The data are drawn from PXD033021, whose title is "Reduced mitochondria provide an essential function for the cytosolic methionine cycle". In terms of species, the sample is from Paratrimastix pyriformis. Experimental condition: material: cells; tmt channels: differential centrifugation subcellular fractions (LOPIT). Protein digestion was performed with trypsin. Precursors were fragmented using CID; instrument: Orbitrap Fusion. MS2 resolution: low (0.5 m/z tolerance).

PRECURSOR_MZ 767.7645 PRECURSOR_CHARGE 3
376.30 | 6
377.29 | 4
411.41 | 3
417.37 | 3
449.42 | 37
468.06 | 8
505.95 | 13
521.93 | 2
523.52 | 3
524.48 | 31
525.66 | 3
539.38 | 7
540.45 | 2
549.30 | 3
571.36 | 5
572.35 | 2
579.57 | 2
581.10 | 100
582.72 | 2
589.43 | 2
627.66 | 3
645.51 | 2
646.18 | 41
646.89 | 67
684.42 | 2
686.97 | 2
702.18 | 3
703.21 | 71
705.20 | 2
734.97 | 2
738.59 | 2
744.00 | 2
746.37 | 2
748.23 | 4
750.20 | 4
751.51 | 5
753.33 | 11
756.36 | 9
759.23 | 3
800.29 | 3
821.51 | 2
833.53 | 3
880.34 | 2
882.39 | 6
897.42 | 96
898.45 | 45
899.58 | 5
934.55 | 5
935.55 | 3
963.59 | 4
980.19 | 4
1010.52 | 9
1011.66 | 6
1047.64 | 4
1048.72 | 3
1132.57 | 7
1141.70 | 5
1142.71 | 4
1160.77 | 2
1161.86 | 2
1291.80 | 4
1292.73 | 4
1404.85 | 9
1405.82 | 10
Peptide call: [TMT6plex]-FTASQGLLLMIPNM[Oxidation]YK[TMT6plex]
Probability: 99%
Modified residues: a TMT 6/10/11-plex tag on the N-terminus, oxidation on M14 and a TMT 6/10/11-plex tag on K16; Elemental formula: C100[13C]8H175N21[15N]2O27S2; Error: +1.7 ppm; Observed mass: 2300.272 Da; Peptide ends: one end was not made by the enzyme; Residues the ladder does not order: F1-A3, Q5-G6, N13-M14
Fragment annotation: 376.30 [y1], 449.42 [y5^2+], 505.95 [y6^2+], 524.48 [b8^2+], 539.38 [y2], 540.45 [y2 iso1], 549.30 [b3], 571.36 [y7^2+], 581.10 [b9^2+], 646.18 [b10^2+], 703.21 [b11^2+], 746.37 [b5-H2O], 751.51 [b12^2+], 821.51 [b6], 833.53 [y12^2+], 897.42 [y5], 898.45 [y5 iso1], 934.55 [b7], 935.55 [b7 iso1], 1010.52 [y6], 1011.66 [y6 iso1], 1047.64 [b8], 1048.72 [b8 iso1], 1141.70 [y7], 1160.77 [b9], 1291.80 [b10], 1292.73 [b10 iso1], 1404.85 [b11]